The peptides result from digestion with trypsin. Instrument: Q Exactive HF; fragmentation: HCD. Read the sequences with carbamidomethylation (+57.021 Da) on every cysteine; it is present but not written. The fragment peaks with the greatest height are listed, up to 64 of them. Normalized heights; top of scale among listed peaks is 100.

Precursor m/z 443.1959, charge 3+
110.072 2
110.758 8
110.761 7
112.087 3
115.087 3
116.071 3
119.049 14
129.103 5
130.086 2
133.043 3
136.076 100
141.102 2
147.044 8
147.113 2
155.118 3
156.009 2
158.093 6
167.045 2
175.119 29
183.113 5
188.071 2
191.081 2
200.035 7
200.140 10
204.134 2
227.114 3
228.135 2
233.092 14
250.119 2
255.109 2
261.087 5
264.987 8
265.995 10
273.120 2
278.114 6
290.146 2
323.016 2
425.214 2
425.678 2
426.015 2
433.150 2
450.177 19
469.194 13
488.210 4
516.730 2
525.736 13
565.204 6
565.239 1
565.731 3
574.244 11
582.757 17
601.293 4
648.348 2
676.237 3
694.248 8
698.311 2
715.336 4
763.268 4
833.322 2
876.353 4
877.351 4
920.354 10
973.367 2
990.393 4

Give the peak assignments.
  175.119 y1+
  290.146 y2+
  450.177 y3+
  565.204 y4+
  694.248 y5+
  425.678 y6++
  469.194 y7++
  525.736 y8++
  582.757 y9++
  278.114 b2+
  158.093 y1-NH3+
  273.120 y2-NH3+
  433.150 y3-NH3+
  676.237 y5-H2O+
  833.322 y6-NH3+
  920.354 y7-NH3+
  516.730 y8-H2O++
  574.244 y9-NH3++
  261.087 b2-NH3+
  250.119 a2+
  200.140 internal-NI-CO
  228.135 internal-NI
  488.210 internal-SRED
  112.087 immonium R-NH3
  133.043 immonium C(cam)
  136.076 immonium Y

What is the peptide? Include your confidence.
YNISREDCDR - 99%

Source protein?
3-ketoacyl-CoA thiolase, mitochondrial (Acaa2, Q8BWT1), residues 172 to 181.

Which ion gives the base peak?
m/z 136.076 is labelled immonium Y, which refers to the immonium ion of tyrosine.